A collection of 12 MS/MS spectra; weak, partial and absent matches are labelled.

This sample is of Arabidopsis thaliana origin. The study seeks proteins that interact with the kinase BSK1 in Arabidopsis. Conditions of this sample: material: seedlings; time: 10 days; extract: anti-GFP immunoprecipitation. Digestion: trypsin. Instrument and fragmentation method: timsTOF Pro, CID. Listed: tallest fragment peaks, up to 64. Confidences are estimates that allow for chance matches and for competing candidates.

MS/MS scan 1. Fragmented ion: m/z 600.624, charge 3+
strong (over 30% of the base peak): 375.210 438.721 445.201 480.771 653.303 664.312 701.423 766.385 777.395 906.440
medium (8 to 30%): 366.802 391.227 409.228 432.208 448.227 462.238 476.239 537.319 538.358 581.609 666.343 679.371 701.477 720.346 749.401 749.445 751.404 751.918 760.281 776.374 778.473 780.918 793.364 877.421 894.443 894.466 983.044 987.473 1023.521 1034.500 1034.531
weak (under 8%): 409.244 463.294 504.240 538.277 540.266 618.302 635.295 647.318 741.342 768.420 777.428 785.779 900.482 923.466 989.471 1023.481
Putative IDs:
1. TGRFDSLEQLDEFSR | probable
Ion assignments: [(664.312, "b6"), (777.395, "b7"), (653.303, "y5"), (766.385, "y6"), (906.440, "b8"), (438.721, "y7-18^2"), (445.201, "int DSLE"), (749.401, "a7"), (894.443, "y7"), (1034.500, "b9"), (409.228, "y3"), (877.421, "y7-17"), (635.295, "y5-18"), (538.277, "y4"), (1023.481, "y8")]

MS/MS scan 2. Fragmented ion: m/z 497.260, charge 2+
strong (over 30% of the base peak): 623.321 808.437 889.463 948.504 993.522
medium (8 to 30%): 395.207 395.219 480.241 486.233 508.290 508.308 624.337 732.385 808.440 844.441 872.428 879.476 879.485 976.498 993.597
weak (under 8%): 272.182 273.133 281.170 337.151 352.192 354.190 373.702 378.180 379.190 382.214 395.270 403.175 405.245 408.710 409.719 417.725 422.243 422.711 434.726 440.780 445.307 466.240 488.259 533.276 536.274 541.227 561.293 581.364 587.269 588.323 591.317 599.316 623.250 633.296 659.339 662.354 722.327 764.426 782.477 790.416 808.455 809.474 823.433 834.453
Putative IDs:
1. NAK(cam)DIYGR | likely
Ion assignments: [(993.522, "precursor"), (623.321, "y5"), (808.437, "y6"), (508.290, "y4"), (879.476, "y7"), (395.207, "y3"), (486.233, "b4"), (599.316, "b5"), (378.180, "y3-17"), (488.259, "precursor-18^2")]

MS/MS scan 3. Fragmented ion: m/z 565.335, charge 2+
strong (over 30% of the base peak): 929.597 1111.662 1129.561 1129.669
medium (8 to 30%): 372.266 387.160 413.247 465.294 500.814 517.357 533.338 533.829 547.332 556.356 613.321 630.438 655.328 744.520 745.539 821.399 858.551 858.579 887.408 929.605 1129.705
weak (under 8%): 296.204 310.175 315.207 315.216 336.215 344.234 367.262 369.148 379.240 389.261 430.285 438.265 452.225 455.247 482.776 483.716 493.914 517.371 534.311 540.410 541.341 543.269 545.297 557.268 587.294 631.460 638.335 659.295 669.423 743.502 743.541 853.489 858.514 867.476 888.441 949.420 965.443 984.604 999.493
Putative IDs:
1. EAADLIKK(cam)GK | unlikely
2. EAADLIK(cam)KGK | unlikely
These differ only in where the modification sits.
Ion assignments for the first candidate: [(1129.669, "precursor"), (929.597, "y8"), (517.357, "y4"), (630.438, "y5"), (500.814, "y9^2"), (372.266, "y6^2"), (858.551, "y7"), (387.160, "b4"), (465.294, "y8^2"), (613.321, "b6"), (369.148, "b4-18"), (455.247, "b8-17^2"), (743.502, "y6")]

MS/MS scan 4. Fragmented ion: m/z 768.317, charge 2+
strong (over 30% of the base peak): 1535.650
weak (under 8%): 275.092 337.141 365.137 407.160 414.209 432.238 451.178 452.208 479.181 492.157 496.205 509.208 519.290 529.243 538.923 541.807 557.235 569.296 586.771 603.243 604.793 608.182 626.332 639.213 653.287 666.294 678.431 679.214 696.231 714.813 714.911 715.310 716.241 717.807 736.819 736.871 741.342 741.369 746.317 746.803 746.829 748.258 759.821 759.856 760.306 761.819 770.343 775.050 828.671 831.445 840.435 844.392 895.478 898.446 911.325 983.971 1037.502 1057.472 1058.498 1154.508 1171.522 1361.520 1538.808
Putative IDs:
1. (cam)-C(cam)FNC(cam)GVDGHWAR | possible
Ion assignments: [(741.342, "y6"), (626.332, "y5"), (432.238, "y3"), (337.141, "a2"), (365.137, "b2"), (1171.522, "y10"), (679.214, "b5-17"), (569.296, "y4"), (1057.472, "y9"), (529.243, "y9^2"), (1154.508, "y10-17"), (759.821, "precursor-17^2"), (639.213, "b4"), (479.181, "b3"), (696.231, "b5"), (451.178, "a3"), (1361.520, "b11")]

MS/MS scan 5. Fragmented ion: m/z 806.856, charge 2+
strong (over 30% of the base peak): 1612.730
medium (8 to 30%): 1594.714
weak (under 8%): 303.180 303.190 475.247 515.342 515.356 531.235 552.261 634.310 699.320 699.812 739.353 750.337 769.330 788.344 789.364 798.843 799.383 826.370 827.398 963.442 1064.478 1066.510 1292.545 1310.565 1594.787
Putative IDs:
1. (cam)-GTMTTTHSYTGDQR | unlikely
Ion assignments: [(303.180, "y2"), (739.353, "y6"), (826.370, "y7"), (963.442, "y8"), (699.320, "y12^2"), (769.330, "b7-18"), (1064.478, "y9"), (1310.565, "b12"), (531.235, "b5-18"), (1292.545, "b12-18")]

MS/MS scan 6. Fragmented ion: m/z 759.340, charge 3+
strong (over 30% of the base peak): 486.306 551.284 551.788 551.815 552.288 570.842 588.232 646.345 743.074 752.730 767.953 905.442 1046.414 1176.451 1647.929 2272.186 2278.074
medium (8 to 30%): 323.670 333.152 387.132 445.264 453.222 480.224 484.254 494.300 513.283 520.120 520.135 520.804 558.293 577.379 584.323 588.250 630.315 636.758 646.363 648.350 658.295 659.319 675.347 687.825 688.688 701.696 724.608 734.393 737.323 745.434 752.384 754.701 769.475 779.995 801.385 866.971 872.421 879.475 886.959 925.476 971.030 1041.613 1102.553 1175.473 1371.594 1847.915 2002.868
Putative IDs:
1. C(pyrocam)C(cam)SELRQEEPVC(cam)VC(cam)PTLR | possible
Ion assignments: [(905.442, "y7"), (646.345, "y5"), (1046.414, "b8"), (486.306, "y4"), (551.284, "y9^2"), (588.232, "b9^2"), (636.758, "b10^2"), (323.670, "y5^2"), (453.222, "y7^2"), (520.120, "b4")]

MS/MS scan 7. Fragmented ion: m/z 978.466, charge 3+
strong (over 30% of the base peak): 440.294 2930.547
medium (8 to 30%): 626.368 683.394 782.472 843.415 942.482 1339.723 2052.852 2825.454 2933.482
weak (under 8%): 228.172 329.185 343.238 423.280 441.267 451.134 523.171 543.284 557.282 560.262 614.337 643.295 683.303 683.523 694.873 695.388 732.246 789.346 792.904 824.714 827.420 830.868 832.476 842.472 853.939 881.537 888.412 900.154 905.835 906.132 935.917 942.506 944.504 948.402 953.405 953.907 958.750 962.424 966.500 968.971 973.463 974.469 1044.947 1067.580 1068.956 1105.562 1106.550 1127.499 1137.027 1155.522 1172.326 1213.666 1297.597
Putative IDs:
1. PLESESSIVYDDEEENSEVVGWPPVK | probable
Ion assignments: [(440.294, "y4"), (683.394, "y6"), (942.482, "b9"), (782.472, "y7"), (843.415, "b8"), (626.368, "y5"), (2052.852, "b18"), (643.295, "b6"), (1297.597, "y23^2"), (881.537, "y8"), (1137.027, "y20-18^2"), (441.267, "y8^2"), (228.172, "y2-18"), (523.171, "int YDDE"), (1105.562, "b10"), (343.238, "y3")]

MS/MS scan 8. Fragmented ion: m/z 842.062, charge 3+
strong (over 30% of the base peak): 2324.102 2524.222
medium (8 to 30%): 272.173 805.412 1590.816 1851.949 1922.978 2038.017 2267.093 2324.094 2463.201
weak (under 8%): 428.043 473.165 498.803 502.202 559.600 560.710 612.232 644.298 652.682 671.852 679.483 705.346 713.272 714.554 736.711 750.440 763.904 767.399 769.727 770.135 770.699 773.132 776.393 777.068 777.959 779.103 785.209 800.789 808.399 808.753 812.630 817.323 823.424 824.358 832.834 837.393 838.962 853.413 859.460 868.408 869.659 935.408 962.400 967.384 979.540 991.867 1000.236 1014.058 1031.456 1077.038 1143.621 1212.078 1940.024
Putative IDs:
1. TVGGGDDAFNTFFSETGAGKH(cam)VPR | unlikely
2. TVGGGDDAFNTFFSETGAGK(cam)HVPR | unlikely
These differ only in where the modification sits.
Ion assignments for the first candidate: [(2324.094, "y22"), (1851.949, "y16"), (2267.093, "y21"), (1922.978, "y17"), (2038.017, "y18"), (1590.816, "y14"), (272.173, "y2"), (1212.078, "y23^2"), (750.440, "y6"), (671.852, "y12^2"), (979.540, "y9")]

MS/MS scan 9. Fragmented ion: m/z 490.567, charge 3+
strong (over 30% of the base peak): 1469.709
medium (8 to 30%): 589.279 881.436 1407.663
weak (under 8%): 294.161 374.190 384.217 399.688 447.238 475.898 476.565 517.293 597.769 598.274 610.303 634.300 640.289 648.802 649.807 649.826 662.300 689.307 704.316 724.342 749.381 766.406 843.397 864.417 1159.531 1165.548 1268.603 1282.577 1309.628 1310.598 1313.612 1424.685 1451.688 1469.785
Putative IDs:
1. (cam)-PRYDDRYGNTR | likely
Ion assignments: [(1469.709, "precursor"), (881.436, "y7"), (589.279, "b4"), (766.406, "y6"), (704.316, "b5"), (1159.531, "y9"), (610.303, "y5"), (447.238, "y4"), (649.807, "y10-17^2"), (864.417, "y7-17"), (749.381, "y6-17"), (294.161, "b2-17")]

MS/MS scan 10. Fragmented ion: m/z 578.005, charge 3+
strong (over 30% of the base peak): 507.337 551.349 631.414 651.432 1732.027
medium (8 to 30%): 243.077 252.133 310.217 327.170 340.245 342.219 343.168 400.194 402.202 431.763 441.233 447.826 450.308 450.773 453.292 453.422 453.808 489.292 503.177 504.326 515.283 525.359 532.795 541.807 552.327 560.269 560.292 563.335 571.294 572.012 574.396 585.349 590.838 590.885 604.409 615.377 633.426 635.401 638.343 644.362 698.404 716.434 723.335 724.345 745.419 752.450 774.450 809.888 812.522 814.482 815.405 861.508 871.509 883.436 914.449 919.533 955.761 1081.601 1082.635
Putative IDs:
1. K(cam)GPLVVYGTEGSKIVK | unlikely
Ion assignments: [(651.432, "b6"), (631.414, "y6"), (871.509, "b8"), (814.482, "b7"), (453.292, "b4"), (574.396, "y5"), (532.795, "y10-17^2"), (861.508, "y8"), (310.217, "int PLV"), (590.838, "y11^2"), (572.012, "precursor-18^3"), (571.294, "b11-17^2"), (1081.601, "y10"), (402.202, "int EGSK")]

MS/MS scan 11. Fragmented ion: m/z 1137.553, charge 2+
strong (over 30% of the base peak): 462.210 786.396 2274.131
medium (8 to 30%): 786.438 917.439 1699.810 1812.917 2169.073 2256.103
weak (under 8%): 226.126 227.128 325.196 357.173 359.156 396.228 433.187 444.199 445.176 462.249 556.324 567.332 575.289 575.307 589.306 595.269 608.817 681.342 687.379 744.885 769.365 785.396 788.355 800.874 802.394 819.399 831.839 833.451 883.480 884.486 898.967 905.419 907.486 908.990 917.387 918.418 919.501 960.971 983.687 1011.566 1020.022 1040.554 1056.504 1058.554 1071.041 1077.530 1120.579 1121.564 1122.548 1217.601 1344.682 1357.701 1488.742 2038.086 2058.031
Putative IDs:
1. IAATMENAQKGEIMPNIPQMS | probable
Ion assignments: [(462.210, "y4"), (786.396, "y7"), (2274.131, "precursor"), (917.439, "y8"), (2169.073, "b20"), (1812.917, "b17"), (1699.810, "b16"), (1488.742, "b14"), (575.289, "y5"), (444.199, "y4-18"), (802.394, "b8"), (1357.701, "b13"), (445.176, "y4-17"), (769.365, "y7-17"), (1344.682, "y12"), (1058.554, "b10"), (744.885, "b14^2"), (1040.554, "b10-18")]

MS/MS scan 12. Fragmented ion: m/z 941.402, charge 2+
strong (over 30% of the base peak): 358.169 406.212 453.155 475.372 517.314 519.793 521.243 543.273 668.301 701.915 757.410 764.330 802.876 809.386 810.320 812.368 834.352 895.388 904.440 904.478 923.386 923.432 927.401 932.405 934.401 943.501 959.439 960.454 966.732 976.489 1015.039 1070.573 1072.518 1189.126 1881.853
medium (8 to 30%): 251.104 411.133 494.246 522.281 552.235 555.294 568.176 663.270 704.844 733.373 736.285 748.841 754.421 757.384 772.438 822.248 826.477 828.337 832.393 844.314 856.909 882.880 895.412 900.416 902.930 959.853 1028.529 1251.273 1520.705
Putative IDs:
1. LEDYC(cam)EIFSGFN(deam)GSSR | probable
Ion assignments: [(932.405, "precursor-18^2"), (810.320, "b6"), (812.368, "y8"), (521.243, "y5"), (668.301, "y6"), (1072.518, "y10"), (959.439, "y9"), (406.212, "y4"), (358.169, "b3"), (923.386, "b7")]